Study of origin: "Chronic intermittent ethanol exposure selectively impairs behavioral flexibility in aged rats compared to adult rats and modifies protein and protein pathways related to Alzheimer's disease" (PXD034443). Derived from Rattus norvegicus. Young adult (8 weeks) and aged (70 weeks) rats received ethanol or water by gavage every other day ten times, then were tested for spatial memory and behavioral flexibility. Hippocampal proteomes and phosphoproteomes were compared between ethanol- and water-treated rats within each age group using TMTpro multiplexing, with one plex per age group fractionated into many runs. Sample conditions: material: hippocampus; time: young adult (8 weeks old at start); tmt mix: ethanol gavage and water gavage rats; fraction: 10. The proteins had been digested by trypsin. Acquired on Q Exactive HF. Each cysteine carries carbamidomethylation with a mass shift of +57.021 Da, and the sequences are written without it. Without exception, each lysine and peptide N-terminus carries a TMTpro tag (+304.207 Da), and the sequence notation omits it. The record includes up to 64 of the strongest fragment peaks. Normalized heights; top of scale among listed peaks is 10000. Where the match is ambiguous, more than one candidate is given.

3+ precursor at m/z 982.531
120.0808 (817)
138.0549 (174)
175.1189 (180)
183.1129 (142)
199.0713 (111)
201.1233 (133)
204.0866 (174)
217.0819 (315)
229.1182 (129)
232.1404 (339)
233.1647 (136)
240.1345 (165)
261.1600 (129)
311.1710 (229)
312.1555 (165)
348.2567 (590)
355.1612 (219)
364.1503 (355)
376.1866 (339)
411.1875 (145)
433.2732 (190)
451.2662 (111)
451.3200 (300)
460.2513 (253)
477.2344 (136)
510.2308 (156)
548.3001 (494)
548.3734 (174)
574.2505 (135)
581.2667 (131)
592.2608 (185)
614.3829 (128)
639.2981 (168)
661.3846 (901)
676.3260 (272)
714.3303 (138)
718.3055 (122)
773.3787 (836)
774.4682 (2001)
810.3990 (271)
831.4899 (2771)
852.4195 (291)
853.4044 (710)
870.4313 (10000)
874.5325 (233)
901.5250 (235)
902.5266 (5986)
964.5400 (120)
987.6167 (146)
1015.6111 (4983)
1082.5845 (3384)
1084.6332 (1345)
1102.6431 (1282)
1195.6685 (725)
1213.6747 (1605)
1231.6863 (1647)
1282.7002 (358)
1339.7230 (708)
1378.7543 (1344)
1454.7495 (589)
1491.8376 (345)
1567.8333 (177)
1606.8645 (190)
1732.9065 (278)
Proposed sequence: QDLLGAISEFLDGSIVIPPSEVEGR
Est. probability: 99%
Other candidates: none close
PTMs: only the fixed ones; Chemical formula: C125[13C]7H214N30[15N]2O43; Monoisotopic mass: 2944.5718 Da; Protein: Anion exchange protein 3 (Slc4a3, P23348); Location: 594-618; Species: Rattus norvegicus; Precursor neutral mass: 2944.571 Da; Residues whose order the peaks leave open: V16-I17, S20-E21, V22-E23
Fragment ions:
| m/z | ion |
|---|---|
| 175.1189 | y1 |
| 232.1404 | y2 |
| 460.2513 | y4 |
| 676.3260 | y6 |
| 773.3787 | y7 |
| 870.4313 | y8 |
| 1082.5845 | y10 |
| 1195.6685 | y11 |
| 1282.7002 | y12 |
| 1339.7230 | y13 |
| 1454.7495 | y14 |
| 1567.8333 | y15 |
| 433.2732 | b1 |
| 548.3001 | b2 |
| 661.3846 | b3 |
| 774.4682 | b4 |
| 831.4899 | b5 |
| 902.5266 | b6 |
| 1015.6111 | b7 |
| 1102.6431 | b8 |
| 1231.6863 | b9 |
| 1378.7543 | b10 |
| 1491.8376 | b11 |
| 1606.8645 | b12 |
| 852.4195 | y8-H2O |
| 853.4044 | y8-NH3 |
| 1084.6332 | b8-H2O |
| 1213.6747 | b9-H2O |
| 1732.9065 | b14-H2O |
| 874.5325 | a6 |
| 987.6167 | a7 |
| 183.1129 | IS-H2O internal |
| 199.0713 | SE-H2O internal |
| 201.1233 | IS internal |
| 217.0819 | SE internal |
| 229.1182 | DL internal |
| 233.1647 | FL-CO internal |
| 261.1600 | FL internal |
| 364.1503 | SEF internal |
| 376.1866 | FLD internal |
| 411.1875 | PPSE internal |
| 477.2344 | ISEF internal |
| 639.2981 | PPSEVE internal |
| 120.0808 | imm(F) |